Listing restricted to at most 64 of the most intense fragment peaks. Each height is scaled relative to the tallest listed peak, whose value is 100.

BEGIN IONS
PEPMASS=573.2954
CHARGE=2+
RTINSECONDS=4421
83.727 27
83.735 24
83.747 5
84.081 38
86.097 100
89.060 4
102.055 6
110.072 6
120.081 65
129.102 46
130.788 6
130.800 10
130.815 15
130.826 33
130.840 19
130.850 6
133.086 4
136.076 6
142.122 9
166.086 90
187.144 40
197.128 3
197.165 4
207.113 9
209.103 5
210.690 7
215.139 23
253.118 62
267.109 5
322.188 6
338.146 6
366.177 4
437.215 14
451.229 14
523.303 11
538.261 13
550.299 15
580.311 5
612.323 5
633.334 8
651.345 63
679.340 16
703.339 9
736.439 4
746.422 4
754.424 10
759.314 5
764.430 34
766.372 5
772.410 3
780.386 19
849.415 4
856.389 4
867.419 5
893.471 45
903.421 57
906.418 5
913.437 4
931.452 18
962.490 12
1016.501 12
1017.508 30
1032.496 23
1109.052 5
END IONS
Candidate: ITVEHALESF, probability 0.99
Calculated mass: 1144.5764 Da | Precursor error: -0.2 ppm | Intensity explained: 58% | Backbone bonds with an ion: 8 of 9 | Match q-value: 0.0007
Peak annotations:
166.086 → y1
253.118 → y2
703.339 → y6
931.452 → y8
1032.496 → y9
215.139 → b2
580.311 → b5
651.345 → b6
764.430 → b7
893.471 → b8
913.437 → y8-H2O
197.128 → b2-H2O
633.334 → b6-H2O
746.422 → b7-H2O
962.490 → b9-H2O
187.144 → a2
736.439 → a7
209.103 → int HA
267.109 → int EH
322.188 → int HAL
338.146 → int EHA
366.177 → int VEH
437.215 → int VEHA
451.229 → int EHAL
86.097 → L/I immonium
102.055 → E immonium
110.072 → H immonium
120.081 → F immonium

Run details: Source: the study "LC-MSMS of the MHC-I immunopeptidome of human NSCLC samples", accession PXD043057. The sample under study is from Homo sapiens. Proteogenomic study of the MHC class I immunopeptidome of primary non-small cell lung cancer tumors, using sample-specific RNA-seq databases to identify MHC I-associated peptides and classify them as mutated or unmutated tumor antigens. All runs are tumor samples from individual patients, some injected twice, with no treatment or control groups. The workflow contained no protease digestion step. Instrument | orbitrap.